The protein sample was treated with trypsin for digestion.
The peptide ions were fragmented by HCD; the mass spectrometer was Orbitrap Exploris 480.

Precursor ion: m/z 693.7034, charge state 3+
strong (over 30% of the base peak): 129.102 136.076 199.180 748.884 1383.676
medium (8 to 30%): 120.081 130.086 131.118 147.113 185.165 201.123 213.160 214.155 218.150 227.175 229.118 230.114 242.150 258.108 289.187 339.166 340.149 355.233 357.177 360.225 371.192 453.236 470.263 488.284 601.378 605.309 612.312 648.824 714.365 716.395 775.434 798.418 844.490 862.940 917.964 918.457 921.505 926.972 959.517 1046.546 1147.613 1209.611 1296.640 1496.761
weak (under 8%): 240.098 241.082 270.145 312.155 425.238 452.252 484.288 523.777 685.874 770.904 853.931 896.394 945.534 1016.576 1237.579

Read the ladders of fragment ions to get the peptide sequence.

Precursor neutral mass is 2078.088 Da (m/z 693.7034, charge state 3+).

y ions read from the C-terminal end; the starting point is water plus a proton (19.018):
y1 147.113: +128.095 = K
y2 218.150: +71.037 = A
y3 289.187: +71.037 = A
y4 360.225: +71.038 = A
y5 488.284: +128.059 = Q
y7 716.395: +228.111 = a mass that would fit D + L/I, or E + V, or M + P
y8 844.490: +128.095 = K
y9 959.517: +115.027 = D
y10 1046.546: +87.029 = S
y11 1209.611: +163.065 = Y
y12 1296.640: +87.029 = S
y13 1383.676: +87.036 = S
y14 1496.761: +113.085 = L/I
Subtracting the last y ion from MH+: 582.33 = residues left unassigned

b ladder from the N-terminus, baseline proton = 1.007:
b2 227.175: +226.168 = possibly L/I + L/I
b3 355.233: +128.058 = Q

b 355.233 plus y 1496.761 differs from the neutral mass plus two protons by 228.11 = a mass that would fit D + L/I, or E + V, or M + P

Combined: <226.168>Q<228.11>LSSYSDK<228.111>QAAAK. These steps give only the mass of each gap. L = Leu or Ile.

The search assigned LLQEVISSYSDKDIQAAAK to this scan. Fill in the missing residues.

LL accounts for the 226.168 gap (calc. 226.168).
EV accounts for the 228.11 gap (calc. 228.111).
DI accounts for the 228.111 gap (calc. 228.111).
Whole peptide: calculated 2078.090 Da, measured 2078.088.

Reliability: confident, 99%
Interpreted peaks: 147.113 y1, 218.150 y2, 289.187 y3, 360.225 y4, 488.284 y5, 716.395 y7, 844.490 y8, 959.517 y9, 1046.546 y10, 523.777 y10^2, 1209.611 y11, 605.309 y11^2, 1296.640 y12, 648.824 y12^2, 1383.676 y13, 1496.761 y14, 748.884 y14^2, 798.418 y15^2, 862.940 y16^2, 926.972 y17^2, 227.175 b2, 355.233 b3, 129.102 y1-H2O, 130.086 y1-NH3, 201.123 y2-NH3, 853.931 y16-H2O^2, 917.964 y17-H2O^2, 918.457 y17-NH3^2, 199.180 a2, 185.165 VI-CO internal, 213.160 VI internal, 214.155 LQ-CO internal, 229.118 EV internal, 230.114 QE-CO internal, 240.098 QE-H2O internal, 242.150 LQ internal, 258.108 QE internal, 339.166 QEV-H2O internal, 357.177 QEV internal, 371.192 LQE internal, 470.263 LQEV internal, 136.076 imm Y